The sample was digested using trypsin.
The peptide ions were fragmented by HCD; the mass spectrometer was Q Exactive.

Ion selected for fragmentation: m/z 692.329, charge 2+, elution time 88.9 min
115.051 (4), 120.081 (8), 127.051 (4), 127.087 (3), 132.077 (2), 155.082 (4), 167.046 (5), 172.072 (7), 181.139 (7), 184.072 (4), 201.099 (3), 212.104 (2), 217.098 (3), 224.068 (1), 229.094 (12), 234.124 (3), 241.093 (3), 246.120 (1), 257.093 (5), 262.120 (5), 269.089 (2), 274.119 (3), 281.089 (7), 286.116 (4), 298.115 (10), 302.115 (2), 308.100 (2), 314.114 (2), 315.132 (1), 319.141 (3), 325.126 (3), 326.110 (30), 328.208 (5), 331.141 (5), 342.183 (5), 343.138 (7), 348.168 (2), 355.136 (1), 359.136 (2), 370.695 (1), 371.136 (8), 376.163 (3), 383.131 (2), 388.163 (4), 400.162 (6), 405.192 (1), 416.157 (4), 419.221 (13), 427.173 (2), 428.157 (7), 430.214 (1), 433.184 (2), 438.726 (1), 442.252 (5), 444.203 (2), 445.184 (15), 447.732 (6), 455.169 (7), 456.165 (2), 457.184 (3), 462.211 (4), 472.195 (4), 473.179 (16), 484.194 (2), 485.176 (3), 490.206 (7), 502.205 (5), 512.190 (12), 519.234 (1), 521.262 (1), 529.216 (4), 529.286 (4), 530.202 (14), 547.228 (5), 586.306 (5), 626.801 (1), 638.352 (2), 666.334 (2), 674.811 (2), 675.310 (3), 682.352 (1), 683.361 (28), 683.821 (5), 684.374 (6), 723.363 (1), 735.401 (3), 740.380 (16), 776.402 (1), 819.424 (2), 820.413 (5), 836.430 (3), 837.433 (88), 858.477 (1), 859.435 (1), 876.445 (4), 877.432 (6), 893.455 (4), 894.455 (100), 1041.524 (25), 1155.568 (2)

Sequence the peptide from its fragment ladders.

The precursor, m/z 692.329 with charge state 2+, has neutral mass 1382.643 Da.

y ladder as read from the C-terminus, with water plus a proton (19.018) as the base:
y1 181.139: +162.121 = R(+6.02)
y2 328.208: +147.069 = F
y3 442.252: +114.044 = N
y4 529.286: +87.034 = S
y5 586.306: +57.020 = G
y6 683.361: +97.055 = P
y7 740.380: +57.019 = G
y8 837.433: +97.053 = P
y9 894.455: +57.022 = G
y10 1041.524: +147.069 = F
y11 1155.568: +114.044 = N
From the last y ion to the intact peptide (MH+): 228.08 = possibly M + P, or N + N (order not shown)

b ladder from the N-terminus, baseline proton = 1.007:
b(n) 115.051: +114.044 = a mass that would fit N, or G + G
b(n) 172.072: +57.021 = G
b(n) 229.094: +57.022 = G
b(n) 343.138: +114.044 = N
b(n) 490.206: +147.068 = F
b(n) 547.228: +57.022 = G

These singly charged ions give only part of the sequence: [114.044]GGNFGPGPGSNFR[Label:13C(6)].

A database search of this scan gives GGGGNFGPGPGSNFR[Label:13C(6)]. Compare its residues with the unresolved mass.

114.044 = GG (calculated 114.043)
Its calculated mass is 1382.642 Da, and the precursor gives 1382.643.

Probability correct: 0.99
Labelled peaks: 115.051 [b2] | 120.081 [imm(F)] | 127.087 [internal GP-CO] | 155.082 [internal GP] | 172.072 [b3] | 181.139 [y1] | 201.099 [a4] | 212.104 [internal GPG] | 229.094 [b4] | 234.124 [internal NF-CO] | 262.120 [internal NF] | 286.116 [internal GGGN] | 319.141 [internal GNF] | 325.126 [b5-H2O] | 326.110 [b5-NH3] | 328.208 [y2] | 343.138 [b5] | 370.695 [y7++] | 376.163 [internal GGNF] | 419.221 [y8++] | 438.726 [y9-H2O++] | 442.252 [y3] | 447.732 [y9++] | 462.211 [a6] | 472.195 [b6-H2O] | 473.179 [b6-NH3] | 490.206 [b6] | 519.234 [a7] | 521.262 [y10++] | 529.216 [b7-H2O] | 529.286 [y4] | 530.202 [b7-NH3] | 547.228 [b7] | 586.306 [y5] | 626.801 [y13-NH3++] | 666.334 [y6-NH3] | 683.361 [y6] | 683.821 [parent-NH3++] | 740.380 [y7] | 819.424 [y8-H2O] | 820.413 [y8-NH3] | 837.433 [y8] | 876.445 [y9-H2O] | 877.432 [y9-NH3] | 894.455 [y9] | 1041.524 [y10] | 1155.568 [y11]